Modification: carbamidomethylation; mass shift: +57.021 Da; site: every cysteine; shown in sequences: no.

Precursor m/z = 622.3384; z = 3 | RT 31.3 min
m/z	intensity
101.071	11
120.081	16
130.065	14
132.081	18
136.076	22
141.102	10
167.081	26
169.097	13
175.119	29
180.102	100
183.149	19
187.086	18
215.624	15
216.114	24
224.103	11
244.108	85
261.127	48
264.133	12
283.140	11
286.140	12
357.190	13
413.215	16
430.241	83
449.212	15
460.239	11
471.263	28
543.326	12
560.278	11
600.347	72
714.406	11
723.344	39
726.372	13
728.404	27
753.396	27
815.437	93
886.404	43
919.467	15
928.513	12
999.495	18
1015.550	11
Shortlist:
* IM(ox)PLPAGGPSISQGLPASR (prob. 99%)
Elemental formula: C81H137N23O25S | Calculated mass: 1863.9877 Da | Matched intensity: 49% | Backbone bonds with an ion: 11 of 18 | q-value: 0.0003 | From protein: Nuclear receptor corepressor 1 (NCOR1, O75376) | Location: 1795-1813 | Precursor neutral mass: 1863.993 Da
Peak assignments: 175.119 y1 +R; 430.241 y4 +PAS; 215.624 y4++; 543.326 y5 +L; 600.347 y6 +G; 728.404 y7 +Q; 815.437 y8 +S; 928.513 y9 +I; 1015.550 y10 +S; 261.127 b2 +IM(ox); 471.263 b4 +PL; 753.396 b8; 413.215 y4-NH3; 919.467 b10-H2O; 141.102 internal-PA-CO; 169.097 internal-PA; 283.140 internal-PAGG; 101.071 immonium Q
Looks chimeric with: GWLYYEAGQR (2+, m/z 621.80): 244.108 b2; 357.190 b3; 560.278 y5; 723.344 y6; 886.404 y7; 999.495 y8

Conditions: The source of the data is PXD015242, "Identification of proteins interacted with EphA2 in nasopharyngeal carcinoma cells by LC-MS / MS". The specimen is from Homo sapiens. Sample details: strain: 5-8F nasopharyngeal carcinoma cell line; material: cell lysate; health: nasopharyngeal carcinoma; extract: anti-EphA2 co-immunoprecipitate, SDS-PAGE in-gel tryptic digest. Enzymatic digestion was performed using trypsin. Instrument: Q Exactive; fragmentation: HCD.